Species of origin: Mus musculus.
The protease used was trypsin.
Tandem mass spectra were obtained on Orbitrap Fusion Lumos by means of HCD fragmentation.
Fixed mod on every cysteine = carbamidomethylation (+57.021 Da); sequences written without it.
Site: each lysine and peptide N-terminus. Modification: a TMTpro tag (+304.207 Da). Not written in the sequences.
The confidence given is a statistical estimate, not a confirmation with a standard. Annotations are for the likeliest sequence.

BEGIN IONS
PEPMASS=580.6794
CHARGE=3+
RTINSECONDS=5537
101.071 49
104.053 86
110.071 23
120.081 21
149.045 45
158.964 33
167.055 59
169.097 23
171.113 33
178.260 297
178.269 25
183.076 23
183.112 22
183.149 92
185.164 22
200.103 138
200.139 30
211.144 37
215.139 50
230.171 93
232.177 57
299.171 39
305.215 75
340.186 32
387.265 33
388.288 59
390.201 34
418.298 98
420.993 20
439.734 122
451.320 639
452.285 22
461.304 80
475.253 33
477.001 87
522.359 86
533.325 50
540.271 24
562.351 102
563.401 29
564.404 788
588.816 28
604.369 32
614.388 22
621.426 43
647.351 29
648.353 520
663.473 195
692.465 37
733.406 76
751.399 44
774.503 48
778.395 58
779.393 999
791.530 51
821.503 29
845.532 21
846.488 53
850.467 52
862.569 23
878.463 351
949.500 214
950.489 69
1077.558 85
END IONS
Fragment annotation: b4 779.39; y2 564.40; y1 451.32; b3 648.35; b5 878.46; b6 949.50; y3 663.47; int(AQ) 200.10; b1 418.30; imm. M 104.05; b7 1077.56; cleaved tag 305.22; a5 850.47; y4 791.53; b2 533.33; imm. Q 101.07; y4-NH3 774.50; a4 751.40; int(VAQ) 299.17; int(VA) 171.11; y5 862.57
What it could be:
* IDDMVAQVLK [99%]
Chemical formula: C65[13C]14H136N14[15N]4O22S
Error: +0.9 ppm
Matched intensity: 67%
Bonds covered: 9 of 9
Protein: Isocitrate dehydrogenase [NADP], mitochondrial (Idh2, P54071)
Residues: 290-299
Taxon: Mus musculus
Precursor neutral mass: 1739.016 Da
Residues whose order the peaks leave open: none